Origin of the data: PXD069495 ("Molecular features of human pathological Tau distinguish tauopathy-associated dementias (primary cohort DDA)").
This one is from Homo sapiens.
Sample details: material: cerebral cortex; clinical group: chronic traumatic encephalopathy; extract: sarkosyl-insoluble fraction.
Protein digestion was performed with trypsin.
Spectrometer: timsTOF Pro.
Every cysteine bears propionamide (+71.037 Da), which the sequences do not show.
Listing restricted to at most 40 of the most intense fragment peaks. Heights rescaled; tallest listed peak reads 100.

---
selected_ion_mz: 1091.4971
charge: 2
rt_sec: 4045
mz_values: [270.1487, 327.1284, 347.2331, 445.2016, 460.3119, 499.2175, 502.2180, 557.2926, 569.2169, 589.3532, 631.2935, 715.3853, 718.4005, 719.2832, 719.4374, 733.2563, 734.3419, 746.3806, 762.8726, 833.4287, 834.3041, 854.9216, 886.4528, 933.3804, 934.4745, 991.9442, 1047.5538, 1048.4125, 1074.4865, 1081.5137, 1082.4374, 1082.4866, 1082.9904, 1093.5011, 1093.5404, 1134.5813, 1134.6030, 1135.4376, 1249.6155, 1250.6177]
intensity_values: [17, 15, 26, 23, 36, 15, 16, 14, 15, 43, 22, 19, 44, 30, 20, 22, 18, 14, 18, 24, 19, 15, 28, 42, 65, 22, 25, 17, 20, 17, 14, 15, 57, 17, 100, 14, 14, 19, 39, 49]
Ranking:
#1 SLDSNSDDVDSLTDEEILSK, near certain
Modifications: none
Formula: C88H144N22O42
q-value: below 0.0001
Protein's organism: Homo sapiens
Peptide ends: one end was not made by the enzyme
Stretches of unproven order: S1-D7, L18-K20
Peak labels:
- y3, 347.2331
- y4, 460.3119
- b5-H2O, 499.2175
- y5, 589.3532
- y6, 718.4005
- b7, 719.2832
- y7, 833.4287
- b8, 834.3041
- b9, 933.3804
- y8, 934.4745
- y9, 1047.5538
- b10, 1048.4125
- parent-H2O 2+, 1082.4866
- parent-NH3 2+, 1082.9904
- y10, 1134.5813
- b11, 1135.4376
- y11, 1249.6155
- y11 M+1, 1250.6177